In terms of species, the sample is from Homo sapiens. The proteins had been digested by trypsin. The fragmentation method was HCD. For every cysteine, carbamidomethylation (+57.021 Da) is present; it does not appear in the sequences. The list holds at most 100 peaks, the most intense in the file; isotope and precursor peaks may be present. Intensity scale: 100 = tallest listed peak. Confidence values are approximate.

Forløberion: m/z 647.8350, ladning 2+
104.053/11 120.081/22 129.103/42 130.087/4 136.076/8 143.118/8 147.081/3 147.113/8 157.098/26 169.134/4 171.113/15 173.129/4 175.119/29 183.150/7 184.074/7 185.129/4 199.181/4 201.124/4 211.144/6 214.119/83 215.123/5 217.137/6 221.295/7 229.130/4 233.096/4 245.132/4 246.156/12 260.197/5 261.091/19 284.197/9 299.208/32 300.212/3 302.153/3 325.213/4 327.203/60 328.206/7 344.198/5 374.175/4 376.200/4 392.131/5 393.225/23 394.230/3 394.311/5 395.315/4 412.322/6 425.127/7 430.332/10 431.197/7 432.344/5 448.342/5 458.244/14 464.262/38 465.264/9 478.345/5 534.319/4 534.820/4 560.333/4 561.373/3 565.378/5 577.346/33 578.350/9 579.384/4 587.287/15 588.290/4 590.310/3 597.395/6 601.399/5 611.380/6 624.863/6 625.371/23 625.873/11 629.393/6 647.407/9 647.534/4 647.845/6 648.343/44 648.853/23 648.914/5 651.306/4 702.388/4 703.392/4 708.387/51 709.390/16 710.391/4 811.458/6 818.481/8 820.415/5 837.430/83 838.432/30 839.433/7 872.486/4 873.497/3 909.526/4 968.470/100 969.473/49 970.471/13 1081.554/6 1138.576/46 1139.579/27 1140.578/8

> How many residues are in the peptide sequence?
It has 11 residues.

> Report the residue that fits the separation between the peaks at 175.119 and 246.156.
It works out to 71.037, which fits alanine (A) (residue mass 71.037).

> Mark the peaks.
175.12 is y1 +R | 246.16 is y2 +A | 393.23 is y3 +F | 464.26 is y4 +A | 577.35 is y5 +I | 708.39 is y6 +M | 837.43 is y7 +E | 968.47 is y8 +M | 1081.55 is y9 +L | 1138.58 is y10 +G | 157.10 is b1 +(+43.01)-L | 214.12 is b2 +G | 327.20 is b3 +L | 458.24 is b4 +M | 587.29 is b5 +E | 229.13 is y2-NH3 | 376.20 is y3-NH3 | 129.10 is a1 | 299.21 is a3 | 143.12 is internal GL-CO | 171.11 is internal GL | 185.13 is internal IA | 217.14 is internal LM-CO | 233.10 is internal ME-CO | 245.13 is internal LM | 261.09 is internal ME | 302.15 is internal GLM | 374.18 is internal LME | 392.13 is internal MEM | 431.20 is internal GLME | 104.05 is imm. M | 120.08 is imm. F | 215.12 is b2 iso1 | 300.21 is a3 iso1 | 328.21 is b3 iso1 | 394.23 is y3 iso1 | 465.26 is y4 iso1 | 578.35 is y5 iso1 | 588.29 is b5 iso1 | 709.39 is y6 iso1 | 710.39 is y6 iso2 | 838.43 is y7 iso1 | 839.43 is y7 iso2 | 969.47 is y8 iso1 | 970.47 is y8 iso2 | 1139.58 is y10 iso1 | 1140.58 is y10 iso2

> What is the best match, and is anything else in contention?
(+43.01)-LGLMEMIAFAR
Match probability: 0.99

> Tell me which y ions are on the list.
y1, y2, y3, y4, y5, y6, y7, y8, y9 and y10.

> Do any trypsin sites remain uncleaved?
No.

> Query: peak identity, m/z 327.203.
m/z 327.203 represents b3, namely the first 3 residues (LGL), charge 1+.

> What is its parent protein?
Glycerol-3-phosphate dehydrogenase 1-like protein (GPD1L, Q8N335), residues 232 to 242.